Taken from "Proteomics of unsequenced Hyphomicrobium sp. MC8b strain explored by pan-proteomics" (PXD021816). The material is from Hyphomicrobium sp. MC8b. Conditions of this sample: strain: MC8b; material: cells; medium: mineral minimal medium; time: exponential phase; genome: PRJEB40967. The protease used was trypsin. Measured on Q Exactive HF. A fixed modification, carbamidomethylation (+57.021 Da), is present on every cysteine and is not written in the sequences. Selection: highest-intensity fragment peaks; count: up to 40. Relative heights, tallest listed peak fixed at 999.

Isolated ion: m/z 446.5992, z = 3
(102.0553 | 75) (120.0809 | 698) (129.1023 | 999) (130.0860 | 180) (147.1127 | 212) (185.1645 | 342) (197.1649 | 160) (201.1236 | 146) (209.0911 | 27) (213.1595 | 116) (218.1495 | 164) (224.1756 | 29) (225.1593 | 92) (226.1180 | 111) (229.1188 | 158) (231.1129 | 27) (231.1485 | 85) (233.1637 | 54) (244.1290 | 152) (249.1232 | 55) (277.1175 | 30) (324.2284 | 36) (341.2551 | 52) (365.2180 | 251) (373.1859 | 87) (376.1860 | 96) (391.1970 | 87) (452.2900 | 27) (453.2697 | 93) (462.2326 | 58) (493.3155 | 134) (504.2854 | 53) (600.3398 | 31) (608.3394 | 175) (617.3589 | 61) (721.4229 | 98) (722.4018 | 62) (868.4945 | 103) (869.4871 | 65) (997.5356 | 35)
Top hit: KLVEFLDKFAK, confident
Modifications: none; Chemical formula: C65H104N14O16; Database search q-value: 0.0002; Protein: ATP synthase subunit alpha (atpA, A0A1I7NTI0); Precursor neutral mass: 1336.776 Da; Order taken from the database: K1-V3
Fragment annotation:
- y1, 147.1127
- y2, 218.1495
- y3, 365.2180
- y4, 493.3155
- y5, 608.3394
- y6, 721.4229
- y7, 868.4945
- y8, 997.5356
- b3, 341.2551
- b5, 617.3589
- y1-H2O, 129.1023
- y1-NH3, 130.0860
- y2-NH3, 201.1236
- b2-H2O, 224.1756
- b2-NH3, 225.1593
- b3-NH3, 324.2284
- b4-H2O, 452.2900
- b4-NH3, 453.2697
- b5-NH3, 600.3398
- internal LV-CO, 185.1645
- internal LV, 213.1595
- internal VE, 229.1188
- internal DK, 244.1290
- internal EF-CO, 249.1232
- internal EF, 277.1175
- internal VEF, 376.1860
- internal DKF, 391.1970
- internal DKFA, 462.2326
- imm(E), 102.0553
- imm(F), 120.0809